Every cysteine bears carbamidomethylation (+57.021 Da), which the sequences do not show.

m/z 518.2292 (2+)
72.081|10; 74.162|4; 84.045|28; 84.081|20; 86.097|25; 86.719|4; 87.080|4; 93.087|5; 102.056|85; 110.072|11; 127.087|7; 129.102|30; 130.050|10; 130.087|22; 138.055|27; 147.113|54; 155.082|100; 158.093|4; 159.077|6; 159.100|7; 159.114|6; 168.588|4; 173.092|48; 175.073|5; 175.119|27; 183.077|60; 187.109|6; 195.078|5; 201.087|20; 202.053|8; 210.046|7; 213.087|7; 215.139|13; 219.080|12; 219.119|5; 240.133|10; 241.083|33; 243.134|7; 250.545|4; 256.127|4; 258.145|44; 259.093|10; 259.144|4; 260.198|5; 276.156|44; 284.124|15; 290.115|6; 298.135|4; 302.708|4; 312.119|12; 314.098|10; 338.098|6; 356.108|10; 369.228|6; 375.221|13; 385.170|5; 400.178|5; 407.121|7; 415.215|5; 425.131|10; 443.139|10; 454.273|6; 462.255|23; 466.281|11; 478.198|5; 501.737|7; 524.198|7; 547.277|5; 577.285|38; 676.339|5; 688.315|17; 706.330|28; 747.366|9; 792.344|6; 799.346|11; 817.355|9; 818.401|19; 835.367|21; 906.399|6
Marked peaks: 147.113 = y1, 276.156 = y2, 375.221 = y3, 462.255 = y4, 577.285 = y5, 706.330 = y6, 835.367 = y7, 906.399 = y8, 201.087 = b2, 129.102 = y1-H2O, 130.087 = y1-NH3, 258.145 = y2-H2O, 688.315 = y6-H2O, 817.355 = y7-H2O, 183.077 = b2-H2O, 312.119 = b3-H2O, 102.056 = a1, 173.092 = a2, 159.114 = int SV-CO, 187.109 = int SV, 241.083 = int EE-H2O, 259.093 = int EE, 72.081 = imm(V), 84.045 = imm(E-H2O), 84.081 = imm(K-NH3)
Peptide call: EAEEDSVEK
Confidence in the match: very strong, 99%
PTMs: none
Monoisotopic mass: 1034.4404 Da
Precursor error: +3.3 ppm
Explained intensity: 56%
Bond coverage: 8 of 8
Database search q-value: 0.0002
Source protein: Tetratricopeptide SHNi-TPR domain-containing protein (nasp-2, O17687)
Residues: 265-273
Observed mass: 1034.444 Da
Order taken from the database: none

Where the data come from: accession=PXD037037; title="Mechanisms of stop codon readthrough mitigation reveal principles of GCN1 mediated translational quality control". Species listed for the study: Caenorhabditis elegans and Homo sapiens. The digestion used trypsin. The measurements used Q Exactive HF as the mass spectrometer and HCD for fragmentation.